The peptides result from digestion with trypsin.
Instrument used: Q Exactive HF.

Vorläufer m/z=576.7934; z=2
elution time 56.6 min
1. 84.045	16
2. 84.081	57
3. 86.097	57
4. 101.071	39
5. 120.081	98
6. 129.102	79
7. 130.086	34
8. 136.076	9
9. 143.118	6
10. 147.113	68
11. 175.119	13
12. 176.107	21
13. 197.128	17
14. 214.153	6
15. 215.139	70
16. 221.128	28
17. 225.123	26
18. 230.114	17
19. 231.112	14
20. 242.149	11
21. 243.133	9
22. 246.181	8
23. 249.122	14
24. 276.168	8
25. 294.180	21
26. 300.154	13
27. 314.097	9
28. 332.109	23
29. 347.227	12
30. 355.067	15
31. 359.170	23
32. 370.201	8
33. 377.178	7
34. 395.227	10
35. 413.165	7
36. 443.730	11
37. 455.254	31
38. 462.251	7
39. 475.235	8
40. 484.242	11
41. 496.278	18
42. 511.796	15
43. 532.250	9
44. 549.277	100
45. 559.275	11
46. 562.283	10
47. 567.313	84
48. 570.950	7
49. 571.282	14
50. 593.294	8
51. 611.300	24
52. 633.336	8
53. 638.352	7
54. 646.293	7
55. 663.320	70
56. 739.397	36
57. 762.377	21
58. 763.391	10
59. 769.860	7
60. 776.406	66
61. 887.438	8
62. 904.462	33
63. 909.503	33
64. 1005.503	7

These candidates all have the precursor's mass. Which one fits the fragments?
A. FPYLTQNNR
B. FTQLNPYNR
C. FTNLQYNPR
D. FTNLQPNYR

B fits best. Per candidate, the matched b and y ions number 2 for A, 8 for B, 5 for C and 5 for D.

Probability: 99%
Interpreted peaks:
y(1) 175.12
y(4) 549.28
y(5) 663.32
y(6) 776.41
y(7) 904.46
y(8) 1005.50
b(2) 249.12
b(3) 377.18
y(4)-NH3 532.25
y(5)-NH3 646.29
y(7)-NH3 887.44
b(2)-H2O 231.11
b(3)-H2O 359.17
a(2) 221.13
Imm-Q-NH3 84.05
Imm-L/I 86.10
Imm-Q 101.07
Imm-F 120.08
Imm-Y 136.08
Further peaks fit a co-eluting peptide: ELGLKDTTFK, charge 2, m/z 576.32; its peaks: y(1) 147.11, b(2) 243.13, y(2) 294.18, b(3) 300.15, y(3) 395.23, y(4) 496.28, y(5) 611.30, y(6) 739.40, y(8) 909.50